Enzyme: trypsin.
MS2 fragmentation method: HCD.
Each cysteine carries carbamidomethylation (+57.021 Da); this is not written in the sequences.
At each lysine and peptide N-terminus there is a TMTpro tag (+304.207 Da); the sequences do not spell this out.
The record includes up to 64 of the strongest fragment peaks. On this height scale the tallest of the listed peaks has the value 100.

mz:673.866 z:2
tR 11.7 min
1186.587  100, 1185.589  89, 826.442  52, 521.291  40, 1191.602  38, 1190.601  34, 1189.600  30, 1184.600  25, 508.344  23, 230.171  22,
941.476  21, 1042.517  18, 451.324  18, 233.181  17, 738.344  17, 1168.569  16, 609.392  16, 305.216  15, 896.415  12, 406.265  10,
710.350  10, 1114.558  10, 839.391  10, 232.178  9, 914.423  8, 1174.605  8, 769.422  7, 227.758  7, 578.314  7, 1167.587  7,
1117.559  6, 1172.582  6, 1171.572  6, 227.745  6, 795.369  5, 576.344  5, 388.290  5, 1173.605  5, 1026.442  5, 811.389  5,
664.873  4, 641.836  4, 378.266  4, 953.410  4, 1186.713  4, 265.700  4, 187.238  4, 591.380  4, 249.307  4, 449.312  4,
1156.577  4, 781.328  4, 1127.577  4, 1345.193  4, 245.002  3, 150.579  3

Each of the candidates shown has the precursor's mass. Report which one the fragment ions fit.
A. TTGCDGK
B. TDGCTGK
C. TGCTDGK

B; TDGCTGK. Ion matches (b and y): 6 for A, 12 for B and 6 for C.

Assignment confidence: 99%
Explained peaks: {"305.216": "whole tag", "378.266": "a1", "406.265": "b1", "451.324": "y1", "508.344": "y2", "521.291": "b2", "578.314": "b3", "591.380": "y3-H2O", "609.392": "y3", "710.350": "a4", "738.344": "b4", "769.422": "y4", "826.442": "y5", "839.391": "b5", "896.415": "b6", "941.476": "y6"}